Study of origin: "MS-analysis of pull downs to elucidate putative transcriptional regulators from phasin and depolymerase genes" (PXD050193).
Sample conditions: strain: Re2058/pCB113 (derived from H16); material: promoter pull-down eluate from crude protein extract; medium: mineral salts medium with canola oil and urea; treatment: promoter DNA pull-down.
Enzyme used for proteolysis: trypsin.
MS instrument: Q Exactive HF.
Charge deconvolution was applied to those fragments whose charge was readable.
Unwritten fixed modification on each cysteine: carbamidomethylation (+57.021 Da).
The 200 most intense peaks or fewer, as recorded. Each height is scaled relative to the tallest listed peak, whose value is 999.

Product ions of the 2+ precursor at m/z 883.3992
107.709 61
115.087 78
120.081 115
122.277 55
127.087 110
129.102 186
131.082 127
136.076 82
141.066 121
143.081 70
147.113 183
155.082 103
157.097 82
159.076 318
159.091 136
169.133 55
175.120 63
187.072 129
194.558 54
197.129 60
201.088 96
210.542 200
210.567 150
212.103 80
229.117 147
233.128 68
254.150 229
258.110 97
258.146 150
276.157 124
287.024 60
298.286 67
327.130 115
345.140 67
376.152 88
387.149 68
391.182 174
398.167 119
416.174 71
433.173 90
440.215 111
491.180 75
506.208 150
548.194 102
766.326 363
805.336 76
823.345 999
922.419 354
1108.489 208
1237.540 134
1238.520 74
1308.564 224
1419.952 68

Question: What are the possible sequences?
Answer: GTIDAAEWVGPYDDEK - almost certain, 99%

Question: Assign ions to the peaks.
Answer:
115.09	internal-AA-CO
127.09	internal-GP-CO
129.10	y1-H2O
131.08	a2
136.08	immonium Y
141.07	b2-H2O
143.08	internal-AA
147.11	y1
155.08	internal-GP
157.10	internal-VG
159.08	b2
159.09	immonium W
187.07	internal-DA
201.09	internal-AE
229.12	internal-ID
254.15	b3-H2O
258.11	internal-DAA
258.15	y2-H2O
276.16	y2
376.15	internal-PYD
387.15	internal-DAAE
391.18	y3
433.17	internal-GPYD
440.22	b5-H2O
491.18	internal-PYDD
506.21	y4
766.33	y6
805.34	y7-H2O
823.35	y7
922.42	y8
1108.49	y9
1237.54	y10
1308.56	y11